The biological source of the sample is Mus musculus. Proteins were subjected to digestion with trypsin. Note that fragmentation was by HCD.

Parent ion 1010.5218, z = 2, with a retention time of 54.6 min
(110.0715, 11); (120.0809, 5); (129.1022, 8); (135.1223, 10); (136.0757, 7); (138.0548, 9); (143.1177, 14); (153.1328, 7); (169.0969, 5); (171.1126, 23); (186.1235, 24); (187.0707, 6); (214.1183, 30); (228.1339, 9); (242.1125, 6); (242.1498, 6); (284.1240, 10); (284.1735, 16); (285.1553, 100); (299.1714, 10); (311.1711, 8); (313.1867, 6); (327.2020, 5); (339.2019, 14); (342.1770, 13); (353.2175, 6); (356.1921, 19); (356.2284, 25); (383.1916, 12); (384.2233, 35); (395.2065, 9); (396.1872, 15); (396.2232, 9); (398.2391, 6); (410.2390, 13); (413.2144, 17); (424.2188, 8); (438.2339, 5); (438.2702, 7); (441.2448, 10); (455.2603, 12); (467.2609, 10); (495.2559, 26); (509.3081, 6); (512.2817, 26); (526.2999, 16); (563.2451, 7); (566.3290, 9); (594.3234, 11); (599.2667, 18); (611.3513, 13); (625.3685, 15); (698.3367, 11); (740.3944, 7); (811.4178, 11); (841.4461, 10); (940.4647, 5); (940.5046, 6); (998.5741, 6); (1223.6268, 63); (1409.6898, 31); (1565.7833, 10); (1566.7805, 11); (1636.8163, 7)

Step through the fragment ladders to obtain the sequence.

With a charge of 2+, the precursor at m/z 1010.5218 amounts to 2019.029 Da as a neutral molecule.

We read the y series from the C-terminus, starting from water plus a proton (19.018):
y1 153.1328: +134.1150 = K(+6.02)
y2 284.1735: +131.0407 = M
y3 413.2144: +129.0409 = E
y4 526.2999: +113.0855 = L/I
y5 625.3685: +99.0686 = V
y6 740.3944: +115.0259 = D
y7 841.4461: +101.0517 = T
y8 940.5046: +99.0585 = V
y ion 1223.6268: +283.1222 = a gap that fits P + W (order open)
y ion 1409.6898: +186.0630 = a gap that fits W, or A + D, or E + G (order open)
y ion 1565.7833: +156.0935 = a gap that fits R, or G + V (order open)
y ion 1636.8163: +71.0330 = A
Spacing between the final y ion and MH+: 383.22 = a gap, left open

In the b series, reading runs from the N-terminus and begins at a proton (1.007):
b2 171.1126: +170.1053 = a gap that fits A + V, or G + L/I (order open)
b3 285.1553: +114.0427 = N
b4 384.2233: +99.0680 = V
b5 455.2603: +71.0370 = A
b6 512.2817: +57.0214 = G
b7 611.3513: +99.0696 = V

The steps fix [gap 170.1053]NVAGV[gap 186.0630][gap 283.1222]VTDVLEMK[Label:13C(6)], where a mass stands for residues that they leave open. L stands for leucine or isoleucine, which have the same mass.

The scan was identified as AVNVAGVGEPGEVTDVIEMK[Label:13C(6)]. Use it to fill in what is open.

AV weighs 170.106, for the gap of 170.1053.
GE weighs 186.064, for the gap of 186.0630.
PGE weighs 283.117, for the gap of 283.1222.
The peptide's calculated mass is 2019.029 Da.

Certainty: 0.99
Identified fragments:
285.1553: b3
1223.6268: y11
384.2233: b4
1409.6898: y13
214.1183: internal VN
495.2559: b6-NH3
512.2817: b6
356.2284: a4
186.1235: internal VN-CO
171.1126: b2
599.2667: internal PGEVTD
413.2144: y3
526.2999: y4
284.1735: y2
625.3685: y5
396.1872: y3-NH3
143.1177: a2
611.3513: b7
342.1770: internal NVAG
383.1916: internal VGEP
455.2603: b5
594.3234: b7-NH3
1566.7805: y15 iso1
841.4461: y7
135.1223: y1-H2O
284.1240: internal GEP
1565.7833: y15
228.1339: internal VAG
395.2065: y3-H2O
153.1328: y1
1636.8163: y16
740.3944: y6
940.5046: y8
313.1867: internal VNV
187.0707: internal GE
438.2339: b5-NH3
327.2020: internal VAGV